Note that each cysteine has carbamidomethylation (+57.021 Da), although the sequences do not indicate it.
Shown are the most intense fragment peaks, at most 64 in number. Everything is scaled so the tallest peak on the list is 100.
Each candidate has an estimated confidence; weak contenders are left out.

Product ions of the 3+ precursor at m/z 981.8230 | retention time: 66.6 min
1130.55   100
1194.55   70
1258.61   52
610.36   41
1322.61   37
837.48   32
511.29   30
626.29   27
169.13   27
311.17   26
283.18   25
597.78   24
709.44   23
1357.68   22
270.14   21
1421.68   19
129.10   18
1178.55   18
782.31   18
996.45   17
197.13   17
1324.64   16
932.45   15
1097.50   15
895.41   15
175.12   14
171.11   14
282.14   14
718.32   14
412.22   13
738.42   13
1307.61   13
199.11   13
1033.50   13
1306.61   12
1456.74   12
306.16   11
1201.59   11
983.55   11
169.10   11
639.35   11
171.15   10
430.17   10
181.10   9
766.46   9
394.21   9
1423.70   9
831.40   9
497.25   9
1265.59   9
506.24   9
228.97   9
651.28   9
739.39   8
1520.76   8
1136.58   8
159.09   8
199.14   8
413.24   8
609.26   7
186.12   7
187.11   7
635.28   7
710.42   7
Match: VSTPVNWEPGKEVVVGAPTTLM(ox)EAEMR (confidence 0.98)
Chemical formula: C128H207N33O42S2 | Theoretical neutral mass: 2942.4518 Da | Error: -1.6 ppm | Explained intensity: 71% | Bonds covered: 15 of 26 | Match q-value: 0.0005 | Precursor neutral mass: 2942.447 Da | Order taken from the database: V1-S2, T3-E12, A24-E25
Interpreted peaks: 159.09 imm. W, 169.10 b2-H2O, 175.12 y1, 187.11 b2, 270.14 b3-H2O, 283.18 int. PGK, 306.16 y2, 311.17 int. PVN, 412.22 int. TPVN, 413.24 int. PTTL, 430.17 int. NWE, 497.25 int. PVNW, 506.24 y4, 511.29 int. PGKEV, 597.78 y10^2+, 610.36 int. PGKEVV, 626.29 int. PVNWE, 635.28 y5, 718.32 y6-CH4SO, 782.31 y6, 831.40 y7-CH4SO, 895.41 y7, 932.45 y8-CH4SO, 996.45 y8, 1033.50 y9-CH4SO, 1097.50 y9, 1130.55 y10-CH4SO, 1194.55 y10, 1201.59 y11-CH4SO, 1258.61 y12-CH4SO, 1265.59 y11, 1307.61 b12-NH3, 1322.61 y12, 1324.64 b12, 1357.68 y13-CH4SO, 1421.68 y13, 1423.70 b13, 1456.74 y14-CH4SO, 1520.76 y14

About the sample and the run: Proteins were cut into peptides with trypsin. Fragmentation by HCD; spectra measured on Orbitrap Exploris 480.